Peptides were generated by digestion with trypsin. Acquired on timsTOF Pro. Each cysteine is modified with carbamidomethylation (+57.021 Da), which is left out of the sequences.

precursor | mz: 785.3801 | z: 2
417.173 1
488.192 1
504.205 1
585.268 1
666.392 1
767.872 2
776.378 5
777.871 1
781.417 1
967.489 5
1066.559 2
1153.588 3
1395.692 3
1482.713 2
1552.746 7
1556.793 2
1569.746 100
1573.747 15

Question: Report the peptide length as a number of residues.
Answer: Residue count: 14.

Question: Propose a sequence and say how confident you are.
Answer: SSNQSVGEDSYLRK
Confidence: high

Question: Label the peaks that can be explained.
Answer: y5 at 666.39, y6 at 781.42, y8 at 967.49, y9 at 1066.56, y10 at 1153.59, y12 at 1395.69, y13 at 1482.71, b4 at 417.17, b5 at 504.21, b6-H2O at 585.27, parent-H2O++ at 776.38, parent at 1569.75

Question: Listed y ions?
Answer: y5, y6, y8, y9, y10, y12 and y13.

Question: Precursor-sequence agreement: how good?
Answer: Computed m/z 785.3788, giving +1.6 ppm error.